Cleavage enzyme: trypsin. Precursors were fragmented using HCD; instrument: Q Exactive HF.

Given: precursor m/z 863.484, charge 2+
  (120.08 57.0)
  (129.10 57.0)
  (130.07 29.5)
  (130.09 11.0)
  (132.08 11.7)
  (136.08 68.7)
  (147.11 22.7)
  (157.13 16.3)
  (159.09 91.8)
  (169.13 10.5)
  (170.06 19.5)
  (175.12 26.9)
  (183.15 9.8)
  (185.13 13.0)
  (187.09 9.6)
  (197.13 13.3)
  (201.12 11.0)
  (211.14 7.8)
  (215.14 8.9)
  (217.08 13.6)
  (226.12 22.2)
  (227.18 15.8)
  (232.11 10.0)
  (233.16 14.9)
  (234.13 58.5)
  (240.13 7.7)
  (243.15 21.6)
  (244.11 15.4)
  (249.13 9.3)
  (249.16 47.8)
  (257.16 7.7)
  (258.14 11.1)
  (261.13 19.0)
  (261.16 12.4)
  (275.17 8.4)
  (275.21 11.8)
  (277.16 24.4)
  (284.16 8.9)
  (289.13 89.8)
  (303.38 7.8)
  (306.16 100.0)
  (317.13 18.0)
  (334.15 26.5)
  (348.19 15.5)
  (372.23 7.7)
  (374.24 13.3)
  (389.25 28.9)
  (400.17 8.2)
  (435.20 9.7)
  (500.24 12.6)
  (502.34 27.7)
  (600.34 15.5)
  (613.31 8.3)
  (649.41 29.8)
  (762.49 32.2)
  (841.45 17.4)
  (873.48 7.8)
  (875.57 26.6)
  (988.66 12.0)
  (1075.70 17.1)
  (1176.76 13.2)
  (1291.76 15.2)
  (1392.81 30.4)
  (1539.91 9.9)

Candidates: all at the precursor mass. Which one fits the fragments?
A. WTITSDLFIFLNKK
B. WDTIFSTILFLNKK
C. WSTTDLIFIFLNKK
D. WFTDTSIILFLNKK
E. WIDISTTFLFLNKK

(D)
The matched b and y ions number 7 for A, 8 for B, 7 for C, 13 for D and 7 for E.

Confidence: confident
Interpreted peaks:
  120.08 imm(F)
  129.10 y1-H2O
  130.09 y1-NH3
  147.11 y1
  159.09 imm(W)
  201.12 internal-SI
  217.08 internal-TD
  227.18 internal-II
  233.16 internal-LF-CO
  243.15 internal-NK
  249.13 internal-FT
  261.16 internal-LF
  275.21 y2
  306.16 a2
  334.15 b2
  372.23 y3-NH3
  374.24 internal-ILF
  389.25 y3
  435.20 b3
  502.34 y4
  649.41 y5
  762.49 y6
  875.57 y7
  988.66 y8
  1075.70 y9
  1291.76 y11
  1392.81 y12